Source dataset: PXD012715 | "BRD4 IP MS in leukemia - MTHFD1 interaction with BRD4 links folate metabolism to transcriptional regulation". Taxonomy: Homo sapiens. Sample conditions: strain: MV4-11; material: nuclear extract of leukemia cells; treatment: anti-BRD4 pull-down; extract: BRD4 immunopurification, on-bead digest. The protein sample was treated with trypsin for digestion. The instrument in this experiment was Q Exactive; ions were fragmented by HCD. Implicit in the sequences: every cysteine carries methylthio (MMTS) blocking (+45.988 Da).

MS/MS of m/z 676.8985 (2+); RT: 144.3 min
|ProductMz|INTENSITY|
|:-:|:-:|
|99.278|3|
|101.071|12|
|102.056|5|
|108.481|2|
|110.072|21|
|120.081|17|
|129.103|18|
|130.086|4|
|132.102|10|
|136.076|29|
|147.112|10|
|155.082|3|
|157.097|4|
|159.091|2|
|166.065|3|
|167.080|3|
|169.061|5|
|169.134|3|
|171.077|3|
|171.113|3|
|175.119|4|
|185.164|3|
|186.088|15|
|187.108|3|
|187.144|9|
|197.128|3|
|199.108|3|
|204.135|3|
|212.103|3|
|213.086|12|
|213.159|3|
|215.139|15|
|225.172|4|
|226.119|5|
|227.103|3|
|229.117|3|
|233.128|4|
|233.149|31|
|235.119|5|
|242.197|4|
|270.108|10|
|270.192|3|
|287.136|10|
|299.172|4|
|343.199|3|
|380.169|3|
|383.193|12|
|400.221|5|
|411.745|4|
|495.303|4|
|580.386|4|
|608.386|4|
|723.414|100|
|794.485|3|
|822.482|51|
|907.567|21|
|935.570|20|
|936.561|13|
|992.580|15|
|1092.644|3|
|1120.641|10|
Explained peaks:
| m/z | ion |
|---|---|
| 101.071 | imm Q |
| 132.102 | y1 |
| 155.082 | int PG |
| 171.113 | int IG |
| 185.164 | int VI-CO |
| 186.088 | int GQ |
| 213.159 | int VI |
| 215.139 | y2-H2O |
| 226.119 | int PGA |
| 229.117 | int ID |
| 233.149 | y2 |
| 242.197 | a2 |
| 270.192 | b2 |
| 287.136 | int GQT |
| 299.172 | int IGQ |
| 343.199 | y3-H2O |
| 400.221 | y4-H2O |
| 411.745 | b8 2+ |
| 495.303 | b5 |
| 608.386 | b6 |
| 723.414 | b7 |
| 794.485 | a8 |
| 822.482 | b8 |
| 907.567 | a9 |
| 935.570 | b9 |
| 992.580 | b10 |
| 1092.644 | a11 |
| 1120.641 | b11 |
Ranked matches:
1. RLPGAIDVIGQTI: secure
PTMs: none; Molecular formula: C60H105N17O18; Calculated monoisotopic mass: 1351.7823 Da; Precursor mass error: +0.1 ppm; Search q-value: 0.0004; Source protein: Pre-mRNA 3'-end-processing factor FIP1 (FIP1L1, Q6UN15); Location: 309-321; Protein's organism: Homo sapiens; Order not shown by the fragments: R1-L2, P3-A5